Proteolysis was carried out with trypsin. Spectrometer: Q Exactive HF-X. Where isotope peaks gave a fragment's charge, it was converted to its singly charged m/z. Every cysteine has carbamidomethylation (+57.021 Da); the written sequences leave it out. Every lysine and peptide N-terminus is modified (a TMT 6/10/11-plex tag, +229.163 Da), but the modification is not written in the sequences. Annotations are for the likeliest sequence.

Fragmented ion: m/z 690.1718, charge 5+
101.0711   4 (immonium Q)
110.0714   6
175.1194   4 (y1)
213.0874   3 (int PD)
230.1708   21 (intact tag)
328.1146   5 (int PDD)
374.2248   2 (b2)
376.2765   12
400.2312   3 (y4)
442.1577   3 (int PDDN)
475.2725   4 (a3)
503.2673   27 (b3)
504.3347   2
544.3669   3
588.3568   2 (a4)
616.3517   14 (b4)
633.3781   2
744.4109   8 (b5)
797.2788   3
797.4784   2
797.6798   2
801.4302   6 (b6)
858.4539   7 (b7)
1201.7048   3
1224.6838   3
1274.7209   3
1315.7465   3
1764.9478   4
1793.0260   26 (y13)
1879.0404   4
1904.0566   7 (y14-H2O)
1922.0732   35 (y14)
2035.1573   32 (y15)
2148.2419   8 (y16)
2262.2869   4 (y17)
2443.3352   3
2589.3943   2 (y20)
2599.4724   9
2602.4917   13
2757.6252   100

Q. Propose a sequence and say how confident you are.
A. SGELQGGPDDNLIEGGGTKFVCKPGAR - very high

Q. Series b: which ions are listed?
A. b2, b3, b4, b5, b6 and b7.

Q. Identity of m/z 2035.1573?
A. At m/z 2035.1573: y15, corresponding to the last 15 residues (IEGGGTKFVCKPGAR), charge 1+.

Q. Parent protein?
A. Exocyst complex component 4 (EXOC4, Q96A65), residues 468 to 494.